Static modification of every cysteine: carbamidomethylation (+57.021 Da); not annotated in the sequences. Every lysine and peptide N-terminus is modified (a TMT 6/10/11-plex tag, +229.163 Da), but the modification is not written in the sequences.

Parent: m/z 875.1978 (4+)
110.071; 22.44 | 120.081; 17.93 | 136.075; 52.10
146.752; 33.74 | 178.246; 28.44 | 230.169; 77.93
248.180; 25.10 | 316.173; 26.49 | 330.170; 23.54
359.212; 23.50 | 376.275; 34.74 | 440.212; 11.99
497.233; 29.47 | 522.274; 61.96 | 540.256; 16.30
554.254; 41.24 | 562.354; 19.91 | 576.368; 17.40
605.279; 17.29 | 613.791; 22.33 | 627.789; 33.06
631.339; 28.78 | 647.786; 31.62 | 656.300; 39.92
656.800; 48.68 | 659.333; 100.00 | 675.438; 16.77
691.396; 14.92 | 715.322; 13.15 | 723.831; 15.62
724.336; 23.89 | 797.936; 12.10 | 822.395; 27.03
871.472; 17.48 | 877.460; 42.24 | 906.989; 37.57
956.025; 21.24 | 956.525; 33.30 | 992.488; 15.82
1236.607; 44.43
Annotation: 659.333: b3, 230.169: cleaved tag, 522.274: b2, 136.075: Y immonium, 656.800: b9 2+ M+1, 1236.607: y8, 877.460: y5, 554.254: b7 2+, 656.300: b9 2+, 376.275: y1, 956.525: y12 2+ M+1, 627.789: b8 2+, 647.786: b9-NH3 2+, 497.233: b6 2+, 631.339: a3, 822.395: b4, 330.170: b3 2+, 359.212: b1, 110.071: H immonium, 956.025: y12 2+, 562.354: y2, 120.081: F immonium, 576.368: AFK internal, 675.438: VAFK internal, 992.488: y6, 691.396: y3, 440.212: b5 2+
Ranked matches:
1. EYHYGNNFGYIVAFKPFDGEEWK	0.99
Mass error: -2.3 ppm
Intensity explained: 76%
Protein: Contactin-1 (Cntn1, P12960)
Protein positions: 735-757
Stretches of unproven order: Y10-I11, V12-K15, P16-F17, G19-E20

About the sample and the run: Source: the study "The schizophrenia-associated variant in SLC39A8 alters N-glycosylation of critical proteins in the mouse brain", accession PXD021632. Sample source (organism): Mus musculus. Recorded for this sample: material: cerebral cortex; time: adult; extract: N-glycopeptides (HILIC and multi-lectin enrichment, PNGase F deglycosylated); fraction: 13. Protein digestion was performed with trypsin. Acquisition details: instrument Orbitrap Fusion Lumos, fragmentation HCD.